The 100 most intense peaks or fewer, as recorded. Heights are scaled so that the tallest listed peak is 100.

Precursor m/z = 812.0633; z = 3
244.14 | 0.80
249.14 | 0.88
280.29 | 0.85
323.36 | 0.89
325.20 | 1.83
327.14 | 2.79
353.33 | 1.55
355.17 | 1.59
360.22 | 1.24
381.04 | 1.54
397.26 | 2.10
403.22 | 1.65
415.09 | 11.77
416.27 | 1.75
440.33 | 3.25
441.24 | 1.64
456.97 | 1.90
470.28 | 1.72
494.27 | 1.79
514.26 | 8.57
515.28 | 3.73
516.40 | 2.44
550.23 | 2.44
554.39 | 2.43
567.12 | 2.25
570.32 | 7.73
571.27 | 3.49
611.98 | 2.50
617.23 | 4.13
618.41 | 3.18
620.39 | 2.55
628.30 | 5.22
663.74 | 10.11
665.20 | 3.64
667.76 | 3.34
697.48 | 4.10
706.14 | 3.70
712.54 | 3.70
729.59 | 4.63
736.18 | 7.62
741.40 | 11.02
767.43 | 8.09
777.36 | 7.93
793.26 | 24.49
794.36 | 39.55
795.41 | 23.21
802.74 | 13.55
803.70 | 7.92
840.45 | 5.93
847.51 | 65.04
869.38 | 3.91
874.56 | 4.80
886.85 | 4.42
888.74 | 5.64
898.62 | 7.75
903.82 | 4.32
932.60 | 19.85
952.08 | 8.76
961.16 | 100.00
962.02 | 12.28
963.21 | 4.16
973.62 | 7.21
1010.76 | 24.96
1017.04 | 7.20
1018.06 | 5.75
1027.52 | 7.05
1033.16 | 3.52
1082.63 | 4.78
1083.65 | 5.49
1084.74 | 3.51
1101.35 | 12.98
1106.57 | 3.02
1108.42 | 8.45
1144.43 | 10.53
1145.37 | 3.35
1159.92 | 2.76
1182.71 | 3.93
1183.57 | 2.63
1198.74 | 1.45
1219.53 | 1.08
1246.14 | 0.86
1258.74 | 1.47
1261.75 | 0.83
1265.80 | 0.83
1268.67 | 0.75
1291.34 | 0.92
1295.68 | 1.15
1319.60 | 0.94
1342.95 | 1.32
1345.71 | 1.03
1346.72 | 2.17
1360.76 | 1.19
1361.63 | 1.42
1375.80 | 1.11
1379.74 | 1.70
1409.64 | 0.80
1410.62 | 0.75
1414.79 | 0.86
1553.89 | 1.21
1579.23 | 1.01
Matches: {"[+27.9949]-SLWVGGIGPNVSKDDLEEEFSK": "leaning", "S[+27.9949]LWVGGIGPNVSKDDLEEEFSK": "doubtful"}
Observed mass: 2433.168 Da
Peak annotations for the first candidate: [(397.26, "b3-H2O"), (415.09, "b3"), (416.27, "b3+i"), (514.26, "b4"), (515.28, "b4+i"), (620.39, "y10²⁺"), (628.30, "b6"), (663.74, "y11²⁺"), (741.40, "b7"), (777.36, "b15²⁺"), (847.51, "y15²⁺"), (898.62, "b17²⁺"), (903.82, "y16²⁺"), (932.60, "y17²⁺"), (952.08, "y18-H2O²⁺"), (961.16, "y18²⁺"), (1010.76, "y19²⁺"), (1027.52, "b19²⁺"), (1101.35, "b20²⁺"), (1108.42, "b11"), (1144.43, "b21²⁺")]

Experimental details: Organism: Arabidopsis thaliana. Peptides were generated by digestion with trypsin. Acquisition was done on LTQ Orbitrap Velos. Expect fragment mass errors of up to 0.5 m/z.